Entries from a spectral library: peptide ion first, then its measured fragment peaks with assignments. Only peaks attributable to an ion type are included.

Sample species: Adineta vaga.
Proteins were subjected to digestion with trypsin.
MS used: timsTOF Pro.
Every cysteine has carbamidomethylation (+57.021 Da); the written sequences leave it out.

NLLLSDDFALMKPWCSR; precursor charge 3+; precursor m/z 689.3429
	245.1327 = 6 (internal-LM)
	341.2184 = 39 (b3)
	454.3066 = 7 (b4)
	648.3281 = 11 (y10++)
	705.3129 = 100 (y5)
	763.3462 = 8 (y12++)
	806.8703 = 60 (y13++)
	833.4077 = 28 (y6)
	863.4066 = 81 (y14++)
	919.9532 = 40 (y15++)
	920.4494 = 54 (y15++ isotope)
	964.4515 = 37 (y7)
	1077.5293 = 32 (y8)
Certainty: 99%

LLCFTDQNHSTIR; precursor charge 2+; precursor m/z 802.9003
	199.1832 = 6 (a2)
	359.2106 = 16 (a3)
	387.2048 = 24 (b3)
	389.2540 = 20 (y3)
	476.2817 = 23 (y4)
	534.2701 = 7 (b4)
	609.7964 = 13 (y10++)
	613.3429 = 21 (y5)
	635.3221 = 12 (b5)
	681.2958 = 8 (y11-NH3++)
	689.8118 = 100 (y11++)
	727.3818 = 14 (y6)
	746.3472 = 8 (y12++)
	794.3885 = 26 (parent-NH3++)
	855.4428 = 35 (y7)
	970.4738 = 35 (y8)
	1071.5195 = 19 (y9)
	1218.5884 = 20 (y10)
	1378.6198 = 15 (y11)
Certainty: 99%

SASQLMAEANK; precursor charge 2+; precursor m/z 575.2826
	216.0992 = 8 (internal-SQ)
	261.1556 = 6 (y2)
	272.1213 = 5 (internal-AEA)
	332.1930 = 10 (y3)
	386.1686 = 7 (internal-AEAN)
	443.7282 = 5 (y8-H2O++)
	445.2109 = 6 (internal-LMAE)
	459.2549 = 5 (a5)
	461.2367 = 25 (y4)
	487.2502 = 12 (b5)
	514.2622 = 7 (y5-H2O)
	532.2735 = 45 (y5)
	663.3124 = 92 (y6)
	776.3958 = 100 (y7)
	904.4496 = 12 (y8)
	974.4578 = 7 (y9-NH3)
	991.4919 = 24 (y9)
Certainty: 99%

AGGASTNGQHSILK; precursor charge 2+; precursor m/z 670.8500
	260.1966 = 29 (y2)
	410.1791 = 15 (internal-GQHS)
	427.1941 = 16 (b6-H2O)
	460.3138 = 46 (y4)
	542.7920 = 50 (y10++)
	578.3122 = 28 (y11++)
	597.3731 = 72 (y5)
	598.3115 = 24 (y12-NH3++)
	606.8213 = 64 (y12++)
	626.3277 = 15 (y13-H2O++)
	626.8217 = 23 (y13-NH3++)
	635.3326 = 70 (y13++)
	661.8453 = 41 (parent-H2O++)
	662.3405 = 78 (parent-NH3++)
	725.4315 = 16 (y6)
	782.4517 = 91 (y7)
	879.4648 = 17 (y8-NH3)
	881.3862 = 31 (b10)
	896.4943 = 100 (y8)
	968.4207 = 33 (b11)
	980.5176 = 15 (y9-NH3)
	997.5428 = 89 (y9)
	1067.5464 = 24 (y10-NH3)
	1081.4969 = 29 (b12)
	1084.5714 = 81 (y10)
	1194.5880 = 25 (b13)
Certainty: 99%

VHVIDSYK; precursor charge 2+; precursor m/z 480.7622
	209.1399 = 7 (a2)
	237.1357 = 22 (b2)
	310.1782 = 13 (y2)
	328.1856 = 6 (internal-VID)
	336.2039 = 17 (b3)
	397.2096 = 36 (y3)
	415.2205 = 5 (internal-VIDS)
	431.2287 = 47 (y7++)
	465.2474 = 16 (internal-HVID)
	494.2264 = 7 (y4-H2O)
	512.2383 = 29 (y4)
	564.3135 = 6 (b5)
	607.3079 = 6 (y5-H2O)
	623.3500 = 4 (a6)
	625.3209 = 56 (y5)
	633.3387 = 9 (b6-H2O)
	651.3480 = 16 (b6)
	706.3807 = 4 (y6-H2O)
	724.3892 = 100 (y6)
	861.4510 = 15 (y7)
Certainty: 99%